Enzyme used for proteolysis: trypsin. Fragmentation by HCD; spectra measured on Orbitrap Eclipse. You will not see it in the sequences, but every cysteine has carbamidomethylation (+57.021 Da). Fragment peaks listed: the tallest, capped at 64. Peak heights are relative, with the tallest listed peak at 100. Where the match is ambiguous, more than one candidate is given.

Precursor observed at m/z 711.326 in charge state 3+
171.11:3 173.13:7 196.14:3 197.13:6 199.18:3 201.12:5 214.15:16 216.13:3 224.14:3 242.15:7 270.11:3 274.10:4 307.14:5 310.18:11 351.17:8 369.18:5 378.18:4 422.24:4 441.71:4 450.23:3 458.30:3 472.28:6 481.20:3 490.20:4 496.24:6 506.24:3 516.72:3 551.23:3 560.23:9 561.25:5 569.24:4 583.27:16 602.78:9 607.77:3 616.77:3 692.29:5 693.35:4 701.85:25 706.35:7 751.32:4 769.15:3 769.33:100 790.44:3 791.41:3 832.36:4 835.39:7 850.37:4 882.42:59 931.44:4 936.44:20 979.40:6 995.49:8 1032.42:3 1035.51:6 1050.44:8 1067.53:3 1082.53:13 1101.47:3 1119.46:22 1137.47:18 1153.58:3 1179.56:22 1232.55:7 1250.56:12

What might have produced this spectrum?
SKDTEMGTEASILGESGEYK, 99%

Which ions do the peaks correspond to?
int(LG) at 171.11 | int(SI-CO) at 173.13 | int(SI) at 201.12 | b2 at 216.13 | int(GES) at 274.10 | y2 at 310.18 | y8²⁺ at 441.71 | b9-H2O²⁺ at 481.20 | b9²⁺ at 490.20 | y4 at 496.24 | b10-H2O²⁺ at 516.72 | b11-H2O²⁺ at 560.23 | b5 at 561.25 | b11²⁺ at 569.24 | y5 at 583.27 | b12-H2O²⁺ at 616.77 | b6 at 692.29 | y7-H2O at 751.32 | y7 at 769.33 | b8-H2O at 832.36 | b8 at 850.37 | y8 at 882.42 | b9 at 979.40 | y9 at 995.49 | b10-H2O at 1032.42 | b10 at 1050.44 | y10 at 1082.53 | b11-H2O at 1119.46 | b11 at 1137.47 | y11 at 1153.58 | b12-H2O at 1232.55 | b12 at 1250.56

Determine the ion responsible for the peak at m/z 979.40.
m/z 979.40 represents b9, namely the first 9 residues (SKDTEMGTE), charge 1+.

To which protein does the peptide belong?
Peptidyl-tRNA hydrolase 2, mitochondrial (Ptrh2, A0A9J7GBP1), residues 102 to 121 (not unique: other genes encoding it, 3).